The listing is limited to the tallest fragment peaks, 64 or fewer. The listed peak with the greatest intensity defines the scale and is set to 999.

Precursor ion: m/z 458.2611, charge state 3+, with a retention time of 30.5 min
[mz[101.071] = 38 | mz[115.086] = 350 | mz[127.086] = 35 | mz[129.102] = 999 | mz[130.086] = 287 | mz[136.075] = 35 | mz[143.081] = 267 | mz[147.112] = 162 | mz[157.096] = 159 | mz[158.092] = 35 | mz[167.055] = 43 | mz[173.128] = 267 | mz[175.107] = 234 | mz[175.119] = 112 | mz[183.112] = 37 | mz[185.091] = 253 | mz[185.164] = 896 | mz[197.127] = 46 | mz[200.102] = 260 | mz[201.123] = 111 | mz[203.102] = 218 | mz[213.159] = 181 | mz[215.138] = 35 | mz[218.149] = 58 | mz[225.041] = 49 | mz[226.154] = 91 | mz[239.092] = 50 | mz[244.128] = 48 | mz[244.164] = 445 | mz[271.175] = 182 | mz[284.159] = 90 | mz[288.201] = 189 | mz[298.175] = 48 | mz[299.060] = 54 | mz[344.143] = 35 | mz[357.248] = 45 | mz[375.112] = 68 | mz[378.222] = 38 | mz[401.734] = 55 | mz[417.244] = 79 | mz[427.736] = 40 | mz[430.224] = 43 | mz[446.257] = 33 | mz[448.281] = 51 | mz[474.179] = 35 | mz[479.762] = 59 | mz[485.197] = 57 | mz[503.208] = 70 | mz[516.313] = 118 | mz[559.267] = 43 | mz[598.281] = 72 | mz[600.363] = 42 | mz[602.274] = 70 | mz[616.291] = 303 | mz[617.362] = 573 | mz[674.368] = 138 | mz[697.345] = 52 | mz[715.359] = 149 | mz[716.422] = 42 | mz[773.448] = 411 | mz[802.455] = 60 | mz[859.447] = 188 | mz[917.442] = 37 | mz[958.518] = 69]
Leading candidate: VITTVGSDDKIPK
Chance of being right: 99%
Molecular formula: C60H105N15O21
Calculated mass: 1371.7609 Da
Explained intensity: 38%
Bond coverage: 7 of 12
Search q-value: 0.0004
From protein: Putative NAD-dependent alcohol dehydrogenase (NITMOv2_1733, A0A0K2GB28)
Organism: Nitrospira moscoviensis
Marked peaks:
129.102 → y1-H2O
130.086 → y1-NH3
147.112 → y1
185.164 → a2
213.159 → b2
226.154 → y2-H2O
244.128 → int VGS
244.164 → y2
357.248 → y3
375.112 → int GSDD
430.224 → y8²⁺
479.762 → y9²⁺
600.363 → y5
859.447 → y8
958.518 → y9

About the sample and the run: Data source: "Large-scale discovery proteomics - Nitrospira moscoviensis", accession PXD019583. organism=Nitrospira moscoviensis. Peptides were generated by digestion with trypsin. The instrument in this experiment was Q Exactive.